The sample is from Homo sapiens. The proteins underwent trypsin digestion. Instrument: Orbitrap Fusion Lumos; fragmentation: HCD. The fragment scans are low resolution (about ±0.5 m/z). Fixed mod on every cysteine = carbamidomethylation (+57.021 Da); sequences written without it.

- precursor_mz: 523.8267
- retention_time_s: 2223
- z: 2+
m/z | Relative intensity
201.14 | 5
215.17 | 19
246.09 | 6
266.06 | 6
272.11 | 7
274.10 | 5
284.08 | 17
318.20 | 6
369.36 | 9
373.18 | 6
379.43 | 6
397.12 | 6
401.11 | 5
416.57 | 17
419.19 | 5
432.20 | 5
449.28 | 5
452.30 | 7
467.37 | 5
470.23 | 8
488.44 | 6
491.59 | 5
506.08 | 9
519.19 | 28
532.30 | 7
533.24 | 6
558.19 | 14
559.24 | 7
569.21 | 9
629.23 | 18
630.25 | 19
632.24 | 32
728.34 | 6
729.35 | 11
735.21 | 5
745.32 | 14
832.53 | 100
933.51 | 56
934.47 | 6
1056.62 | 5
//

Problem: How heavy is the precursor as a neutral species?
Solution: The m/z less the proton mass (1.00728), all multiplied by 2, is 1045.639 Da.

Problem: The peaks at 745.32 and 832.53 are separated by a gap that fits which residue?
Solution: The residue matching the gap of 87.21 is serine (S), residue mass 87.03.

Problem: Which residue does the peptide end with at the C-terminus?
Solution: K, that is, lysine.

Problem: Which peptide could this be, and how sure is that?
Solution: ITSLISSVVK (0.99)

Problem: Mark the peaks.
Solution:
m/z 246.09: y2 +VK
m/z 432.20: y4 +SV
m/z 519.19: y5 +S
m/z 632.24: y6 +I
m/z 745.32: y7 +L
m/z 373.18: y7++
m/z 832.53: y8 +S
m/z 416.57: y8++
m/z 933.51: y9 +T
m/z 467.37: y9++
m/z 215.17: b2 +IT
m/z 728.34: y7-NH3
m/z 284.08: b3-H2O
m/z 397.12: b4-H2O
m/z 274.10: a3
m/z 934.47: y9 M+1

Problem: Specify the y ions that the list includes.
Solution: y2, y4, y5, y6, y7, y8 and y9.

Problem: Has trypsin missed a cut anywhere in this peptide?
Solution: No site was missed.